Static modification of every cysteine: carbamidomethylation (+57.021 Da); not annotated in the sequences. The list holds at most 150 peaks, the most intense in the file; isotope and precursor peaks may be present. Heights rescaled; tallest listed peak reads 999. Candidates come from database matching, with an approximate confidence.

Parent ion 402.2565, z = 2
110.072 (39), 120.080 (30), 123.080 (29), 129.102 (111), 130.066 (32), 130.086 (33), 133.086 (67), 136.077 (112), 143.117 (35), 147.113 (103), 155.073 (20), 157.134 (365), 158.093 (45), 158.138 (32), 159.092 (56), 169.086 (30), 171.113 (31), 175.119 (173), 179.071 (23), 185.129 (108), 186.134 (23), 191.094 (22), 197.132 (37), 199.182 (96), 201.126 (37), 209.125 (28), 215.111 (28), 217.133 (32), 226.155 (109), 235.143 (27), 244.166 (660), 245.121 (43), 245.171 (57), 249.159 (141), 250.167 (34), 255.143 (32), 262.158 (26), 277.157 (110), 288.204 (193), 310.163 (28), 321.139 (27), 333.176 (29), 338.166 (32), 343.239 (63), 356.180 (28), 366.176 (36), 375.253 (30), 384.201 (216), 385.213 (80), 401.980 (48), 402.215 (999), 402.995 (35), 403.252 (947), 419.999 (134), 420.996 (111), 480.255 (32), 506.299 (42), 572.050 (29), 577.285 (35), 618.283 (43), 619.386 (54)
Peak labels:
ion	m/z
y1	147.113
y2	244.166
y3	343.239
y4	506.299
y5	619.386
b2	185.129
y1-H2O	129.102
y1-NH3	130.086
y2-H2O	226.155
a2	157.134
Y immonium	136.077
a2 13C	158.138
b2 13C	186.134
y2 13C	245.171
Candidate sequences:
* ALLYVPK (0.98)
Chemical formula: C40H66N8O9
Calculated mass: 802.4953 Da
Precursor mass error: +3.9 ppm
Backbone bonds with an ion: 5 of 6
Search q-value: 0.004
Observed mass: 802.498 Da
Order taken from the database: A1-L2

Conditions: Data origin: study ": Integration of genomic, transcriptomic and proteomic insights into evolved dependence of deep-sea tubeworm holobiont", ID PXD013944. Metaproteomic profiling of the symbiont-bearing trophosome of a methane-seep tubeworm, integrated with symbiont genome and holobiont transcriptome data, to study host-symbiont interdependence. Trophosome tissue from three individuals served as replicates; there are no experimental treatment groups. Sample conditions: organism: Paraescarpia echinospica with endosymbiont; material: trophosome; setting: deep-sea cold seep. The proteins had been digested by trypsin. Instrument = LTQ Orbitrap.